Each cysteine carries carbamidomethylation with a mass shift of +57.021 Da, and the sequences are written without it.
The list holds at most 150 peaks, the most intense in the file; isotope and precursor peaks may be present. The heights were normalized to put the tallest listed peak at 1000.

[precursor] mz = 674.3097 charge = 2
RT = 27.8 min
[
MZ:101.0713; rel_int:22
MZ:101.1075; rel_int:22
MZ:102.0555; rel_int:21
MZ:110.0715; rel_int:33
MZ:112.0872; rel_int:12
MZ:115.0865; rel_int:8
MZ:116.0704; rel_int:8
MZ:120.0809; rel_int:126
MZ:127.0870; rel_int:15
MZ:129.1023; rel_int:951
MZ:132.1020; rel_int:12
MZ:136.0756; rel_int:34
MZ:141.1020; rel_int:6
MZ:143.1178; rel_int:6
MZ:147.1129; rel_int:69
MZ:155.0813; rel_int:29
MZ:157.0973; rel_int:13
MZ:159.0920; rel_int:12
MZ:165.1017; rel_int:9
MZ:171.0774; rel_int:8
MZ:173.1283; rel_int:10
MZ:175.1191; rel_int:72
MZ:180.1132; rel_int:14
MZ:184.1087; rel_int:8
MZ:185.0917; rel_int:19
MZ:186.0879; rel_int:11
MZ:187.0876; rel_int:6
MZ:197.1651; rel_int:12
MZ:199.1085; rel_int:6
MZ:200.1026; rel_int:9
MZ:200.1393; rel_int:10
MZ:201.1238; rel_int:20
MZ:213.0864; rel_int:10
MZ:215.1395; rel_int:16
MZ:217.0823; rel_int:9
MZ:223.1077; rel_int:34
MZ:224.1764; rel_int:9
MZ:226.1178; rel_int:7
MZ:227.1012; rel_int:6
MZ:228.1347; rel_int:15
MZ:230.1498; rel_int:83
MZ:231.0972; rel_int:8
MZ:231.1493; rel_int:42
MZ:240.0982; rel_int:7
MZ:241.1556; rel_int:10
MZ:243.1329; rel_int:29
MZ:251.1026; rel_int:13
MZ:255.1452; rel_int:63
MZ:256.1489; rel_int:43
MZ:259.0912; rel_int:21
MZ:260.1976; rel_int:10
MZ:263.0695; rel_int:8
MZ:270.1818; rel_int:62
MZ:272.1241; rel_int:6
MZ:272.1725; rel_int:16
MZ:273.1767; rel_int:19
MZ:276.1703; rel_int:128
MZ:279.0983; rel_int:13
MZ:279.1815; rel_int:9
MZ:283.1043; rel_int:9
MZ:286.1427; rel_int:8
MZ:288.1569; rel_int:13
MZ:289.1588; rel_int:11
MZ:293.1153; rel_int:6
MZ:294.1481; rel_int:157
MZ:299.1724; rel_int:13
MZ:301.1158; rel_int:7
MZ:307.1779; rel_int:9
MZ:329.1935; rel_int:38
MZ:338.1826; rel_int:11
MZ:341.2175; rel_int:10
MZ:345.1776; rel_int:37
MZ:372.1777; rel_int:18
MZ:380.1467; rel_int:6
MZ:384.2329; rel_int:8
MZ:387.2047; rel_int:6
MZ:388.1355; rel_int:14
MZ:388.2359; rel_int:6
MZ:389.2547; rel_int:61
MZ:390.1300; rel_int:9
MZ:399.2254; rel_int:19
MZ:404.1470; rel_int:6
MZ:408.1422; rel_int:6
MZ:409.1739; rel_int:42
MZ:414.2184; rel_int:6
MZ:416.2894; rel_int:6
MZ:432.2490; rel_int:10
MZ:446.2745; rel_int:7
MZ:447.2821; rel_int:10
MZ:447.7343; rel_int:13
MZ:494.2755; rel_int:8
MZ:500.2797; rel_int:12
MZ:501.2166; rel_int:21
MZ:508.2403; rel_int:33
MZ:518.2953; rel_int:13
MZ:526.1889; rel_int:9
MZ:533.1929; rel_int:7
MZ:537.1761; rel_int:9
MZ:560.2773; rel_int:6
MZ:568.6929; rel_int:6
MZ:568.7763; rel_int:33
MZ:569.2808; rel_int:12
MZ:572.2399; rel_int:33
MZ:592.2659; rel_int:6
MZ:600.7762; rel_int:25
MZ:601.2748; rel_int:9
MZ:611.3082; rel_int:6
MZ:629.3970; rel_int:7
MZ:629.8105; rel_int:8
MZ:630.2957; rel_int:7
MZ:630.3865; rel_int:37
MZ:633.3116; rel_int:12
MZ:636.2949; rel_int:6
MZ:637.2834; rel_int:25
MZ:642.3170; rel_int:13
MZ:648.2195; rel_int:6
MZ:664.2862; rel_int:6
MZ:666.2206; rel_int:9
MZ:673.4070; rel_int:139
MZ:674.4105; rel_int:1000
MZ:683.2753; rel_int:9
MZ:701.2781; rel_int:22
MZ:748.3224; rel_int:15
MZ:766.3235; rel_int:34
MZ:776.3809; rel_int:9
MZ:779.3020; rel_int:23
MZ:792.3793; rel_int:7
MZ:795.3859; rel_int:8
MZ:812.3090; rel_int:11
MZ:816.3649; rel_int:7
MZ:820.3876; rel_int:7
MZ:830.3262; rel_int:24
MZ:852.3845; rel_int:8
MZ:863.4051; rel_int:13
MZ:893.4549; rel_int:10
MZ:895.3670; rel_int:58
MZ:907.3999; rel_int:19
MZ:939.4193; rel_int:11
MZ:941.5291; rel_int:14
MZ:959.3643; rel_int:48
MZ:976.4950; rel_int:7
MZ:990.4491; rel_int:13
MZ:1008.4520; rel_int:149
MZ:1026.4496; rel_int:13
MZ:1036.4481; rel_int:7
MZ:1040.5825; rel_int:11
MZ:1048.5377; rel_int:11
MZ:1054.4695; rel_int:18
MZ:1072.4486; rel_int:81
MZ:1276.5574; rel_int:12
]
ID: FKLEEEYDM[+15.9949]K
How sure: very strong
Elemental formula: C60H90N12O21S | Calculated monoisotopic mass: 1346.6064 Da | Precursor error: -1.2 ppm | Intensity explained: 48% | Bond coverage: 9 of 9 | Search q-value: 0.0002 | Source protein: Serpin B6 (SERPINB6, A0A8C0T7M8) | Location: 294-303 | Neutral mass: 1346.605 Da | Stretches of unproven order: none
Interpreted peaks:
147.1129 y1
294.1481 y2
409.1739 y3
572.2399 y4
701.2781 y5
830.3262 y6
959.3643 y7
1072.4486 y8
600.7762 y9²⁺
276.1703 b2
389.2547 b3
518.2953 b4
776.3809 b6
1054.4695 b8
129.1023 y1-H2O
230.1498 y2-CH4SO
345.1776 y3-CH4SO
508.2403 y4-CH4SO
637.2834 y5-CH4SO
683.2753 y5-H2O
766.3235 y6-CH4SO
812.3090 y6-H2O
895.3670 y7-CH4SO
1008.4520 y8-CH4SO
568.7763 y9-CH4SO²⁺
592.2659 y9-NH3²⁺
500.2797 b4-H2O
372.1777 internal LEE
388.1355 internal EEE
390.1300 internal EYD-H2O
408.1422 internal EYD
501.2166 internal LEEE
101.1075 Imm-K
102.0555 Imm-E
120.0809 Imm-F
136.0756 Imm-Y
569.2808 y9-CH4SO²⁺ isotope
601.2748 y9²⁺ isotope

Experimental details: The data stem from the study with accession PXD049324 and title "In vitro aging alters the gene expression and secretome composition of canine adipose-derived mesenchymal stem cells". The sample was obtained from Canis lupus familiaris. Sample details: strain: adipose-derived mesenchymal stem cells; material: secretome (conditioned culture medium); health: healthy donor; medium: serum-free DMEM low glucose, 48 h; extract: TCA/deoxycholate protein precipitation, trypsin digest. The proteins were cleaved with trypsin. The spectra were recorded on Q Exactive Plus.